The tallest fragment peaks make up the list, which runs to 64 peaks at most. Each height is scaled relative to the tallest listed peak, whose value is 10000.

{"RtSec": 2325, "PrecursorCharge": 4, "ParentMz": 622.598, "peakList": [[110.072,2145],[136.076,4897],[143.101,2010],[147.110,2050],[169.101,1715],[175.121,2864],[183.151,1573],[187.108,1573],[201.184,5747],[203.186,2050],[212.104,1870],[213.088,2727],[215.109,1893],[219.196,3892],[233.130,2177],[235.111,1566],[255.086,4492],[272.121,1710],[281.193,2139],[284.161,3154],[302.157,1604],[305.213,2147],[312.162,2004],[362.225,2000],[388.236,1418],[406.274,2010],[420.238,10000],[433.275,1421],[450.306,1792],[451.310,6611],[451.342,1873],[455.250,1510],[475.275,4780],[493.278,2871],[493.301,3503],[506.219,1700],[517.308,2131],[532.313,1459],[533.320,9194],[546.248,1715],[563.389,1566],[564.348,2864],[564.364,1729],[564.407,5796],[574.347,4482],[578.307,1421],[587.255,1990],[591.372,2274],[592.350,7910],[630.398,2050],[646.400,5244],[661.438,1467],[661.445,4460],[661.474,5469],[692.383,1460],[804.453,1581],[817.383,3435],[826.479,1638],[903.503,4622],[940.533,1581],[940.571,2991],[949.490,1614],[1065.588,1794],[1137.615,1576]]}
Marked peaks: imm Y 136.076, internal SVP 284.161, intact tag 305.213, y1 451.310, b2-H2O 475.275, b2 493.301, a3 564.364, y2 564.407, b3-H2O 574.347, b3 592.350, y3 661.445, b5 804.453, b6 903.503, b8 1137.615
Sequence: [+304.2054]-TSVPN[+0.9840]VYAVGDVATFPLK[+304.2054], 85%
Modified residues: an iTRAQ 8-plex tag on the N-terminus, deamidation on N5 and an iTRAQ 8-plex tag on K18
Elemental formula: C101[13C]14H183N25[15N]2O33
Theoretical neutral mass: 2486.3882 Da
Intensity explained: 31%
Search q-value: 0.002
Source protein: monodehydroascorbate reductase (NADH) (Ahy_A02g005596, A0A445E7N6)
Protein positions: 286-303
Protein's organism: Arachis hypogaea
Measured neutral mass: 2486.363 Da

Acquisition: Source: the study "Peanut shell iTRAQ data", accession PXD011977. Sample species: Arachis hypogaea. Sample details: run type: fraction series; material: shell; extract: high-pH reversed-phase peptide fraction; itraq channels: mixed treatment conditions. The protease here was trypsin. Instrument used: TripleTOF 5600.